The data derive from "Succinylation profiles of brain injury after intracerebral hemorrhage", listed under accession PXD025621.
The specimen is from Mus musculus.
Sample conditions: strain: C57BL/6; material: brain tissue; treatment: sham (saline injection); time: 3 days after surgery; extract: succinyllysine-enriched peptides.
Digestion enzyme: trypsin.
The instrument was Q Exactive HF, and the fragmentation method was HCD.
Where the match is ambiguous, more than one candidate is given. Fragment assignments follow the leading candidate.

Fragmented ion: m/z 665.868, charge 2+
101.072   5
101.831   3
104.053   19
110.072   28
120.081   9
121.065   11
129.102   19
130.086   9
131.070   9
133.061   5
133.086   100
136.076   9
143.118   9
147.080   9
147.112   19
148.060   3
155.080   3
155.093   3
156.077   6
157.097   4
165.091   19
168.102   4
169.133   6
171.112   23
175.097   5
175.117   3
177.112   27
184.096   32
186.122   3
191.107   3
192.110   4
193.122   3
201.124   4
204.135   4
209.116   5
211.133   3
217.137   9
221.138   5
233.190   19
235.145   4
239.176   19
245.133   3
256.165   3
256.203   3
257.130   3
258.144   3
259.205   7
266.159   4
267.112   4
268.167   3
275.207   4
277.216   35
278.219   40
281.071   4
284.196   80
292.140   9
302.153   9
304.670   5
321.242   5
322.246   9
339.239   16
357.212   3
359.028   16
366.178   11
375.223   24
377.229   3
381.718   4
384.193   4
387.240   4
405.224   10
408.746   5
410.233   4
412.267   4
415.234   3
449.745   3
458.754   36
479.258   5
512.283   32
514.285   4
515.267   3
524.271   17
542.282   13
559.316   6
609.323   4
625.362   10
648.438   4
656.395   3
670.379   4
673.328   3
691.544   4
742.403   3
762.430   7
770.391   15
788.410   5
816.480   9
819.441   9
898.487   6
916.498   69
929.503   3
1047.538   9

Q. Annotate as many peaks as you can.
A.
- 104.053: imm M
- 110.072: imm H
- 129.102: y1-H2O+
- 130.086: y1-NH3+
- 143.118: a2+
- 147.112: y1+
- 171.112: b2+
- 256.203: a3+
- 284.196: b3+
- 292.140: int PGH
- 302.153: int GIM
- 357.212: y2-H2O+
- 375.223: y2+
- 381.718: y5++
- 387.240: a4+
- 405.224: int PGHI
- 410.233: b8++
- 415.234: b4+
- 458.754: y7++
- 479.258: int IHK[Succinyl]
- 512.283: b5+
- 524.271: y8++
- 542.282: int PGHIH
- 609.323: y10++
- 625.362: y4+
- 762.430: y5+
- 770.391: int PGHIHK[Succinyl]
- 819.441: b8+
- 916.498: y7+
- 1047.538: y8+

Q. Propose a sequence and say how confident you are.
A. IGIMPGHIHK[Succinyl]K, confident

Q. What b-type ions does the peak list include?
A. b2, b3, b4, b5 and b8.

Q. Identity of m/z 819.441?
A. m/z 819.441 = b8+; the first 8 residues (IGIMPGHI), charge 1+.